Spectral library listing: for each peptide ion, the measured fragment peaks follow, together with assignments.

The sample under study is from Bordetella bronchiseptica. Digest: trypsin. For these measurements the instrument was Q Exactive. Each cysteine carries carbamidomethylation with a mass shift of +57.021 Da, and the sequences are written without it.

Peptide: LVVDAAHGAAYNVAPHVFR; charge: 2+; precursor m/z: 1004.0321
101.071 178
104.415 491
104.421 165
110.072 757 H immonium
120.081 285 F immonium
129.102 901
136.076 392 Y immonium
147.113 319
173.129 127
175.119 709 y1
185.127 169
185.165 452 a2
195.087 188 HG internal
200.102 267 GAA internal
213.084 140
213.159 484 b2
216.098 144
226.119 136
235.120 192 PH internal
237.133 123 HV internal
244.092 335
244.165 506
258.109 155 DAA internal
263.135 122
266.122 158 AHG internal
274.186 165
286.139 173 VDA internal
291.413 157
315.128 180
322.185 259 y2
334.107 149
343.231 136
348.291 126
399.223 269
417.638 207
427.256 146 b4
470.256 279
584.259 152
655.367 600 y5
661.370 148
706.388 266 b7
720.364 173
726.400 299 y6
763.403 201 b8
825.461 160 y7
834.444 171 b9
873.472 144
939.503 287 y8
1102.587 284 y9
1173.610 237 y10
1244.652 276 y11
1301.672 918 y12
1302.687 999 y12+i
1303.652 273
1438.737 385 y13
1439.724 565
1508.733 192
1509.734 233
1510.779 270
1511.764 172
1879.020 162
1981.890 198
How sure: 0.99

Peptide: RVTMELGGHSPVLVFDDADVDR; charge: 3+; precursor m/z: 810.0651
101.071 55
102.055 62 E immonium
104.370 77
110.072 999 H immonium
119.049 61
120.081 179 b2-NH3(2+)
129.102 146
130.086 66
136.075 177
143.118 43
147.113 84
157.108 43 y1-H2O
169.133 284 PV-CO internal
173.091 55
175.119 466 y1
185.092 53 SP internal
185.165 111 VL-CO internal
197.128 285 PV internal
200.103 78
201.123 69 VT internal
213.159 76 VL internal
223.107 62
226.119 69
246.181 47
258.107 42
284.159 81 SPV internal
290.146 42 y2
310.213 143 PVL internal
389.214 237 y3
409.279 44 PVLV internal
417.485 46
418.263 43
477.251 186
491.250 199 b9(2+)
520.771 133
525.764 63 b10-H2O(2+)
534.767 326 b10(2+)
568.289 70
575.277 242 y5
617.307 89 b5
618.832 51
623.823 49 b12-H2O(2+)
632.828 206 b12(2+)
689.364 93 b13(2+)
690.301 225 y6
730.389 72 b6
787.412 70 b7
805.332 101 y7
816.443 55 a8
838.439 42
844.283 47
844.434 520 b8
880.479 49
952.400 519 y8
981.491 128 b9
1038.515 57
1040.523 78 a10
1051.472 399 y9
1068.520 218 b10
1121.608 103
1164.551 347 y10
1263.619 80 y11
1360.674 368 y12
1447.708 77 y13
How sure: 0.99

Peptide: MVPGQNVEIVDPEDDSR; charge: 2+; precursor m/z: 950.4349
101.072 135 Q immonium
110.072 45
115.087 60
120.081 94
129.103 95
136.076 112
141.102 91
155.081 51
169.097 211
172.109 60
175.119 201 y1
186.124 52
200.103 59
201.106 69
203.121 126 a2
240.134 257
254.114 55
262.151 332 y2
283.140 265 PGQ internal
311.172 143
325.151 74 NVE-H2O internal
331.209 369
343.162 123 NVE internal
369.185 55
377.179 98 y3
380.155 99
396.188 90
397.184 206 PGQN internal
414.200 93
439.231 99
446.237 148
451.231 48
459.267 100
467.227 64
468.258 106
479.223 93
496.253 179 PGQNV internal
561.268 58
568.272 95
608.265 68
625.292 112 PGQNVE internal
645.331 58
660.333 47
718.300 999 y6
738.382 91
760.350 58
833.329 203 y7
835.384 66 y15(2+)
846.430 98
932.395 184 y8
952.476 93
1045.485 154 y9
1156.515 47 y10-H2O
1157.619 570
1174.524 255 y10
1273.589 66 y11
1286.661 156
1387.637 84 y12
1397.687 52
1414.723 109
1485.760 114
1486.737 98
1556.774 55
1670.758 50
How sure: 0.90

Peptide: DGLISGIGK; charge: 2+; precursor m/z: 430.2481
101.071 65
104.432 241
104.438 82
110.072 538
115.087 67
120.081 365
127.050 196
129.103 558 y1-H2O
130.087 174 y1-NH3
136.076 175
143.118 321
145.061 291 a2
147.113 433 y1
148.025 64
157.133 92
173.056 320 b2
173.128 149 IS-CO internal
175.119 131
185.165 299
186.124 268 y2-H2O
199.180 254
201.124 243 IS internal
204.135 939 y2
213.159 80
240.134 282
246.181 69
258.145 508 a3
260.198 61
260.865 63
286.140 278 b3
297.154 65
315.166 118 SGIG internal
317.218 103 y3
343.235 183
371.228 80 GLIS internal
374.240 324 y4
417.711 110
417.759 92
461.272 999 y5
472.046 68
475.217 70
574.357 540 y6
575.351 199
591.171 68
632.356 95
How sure: 0.99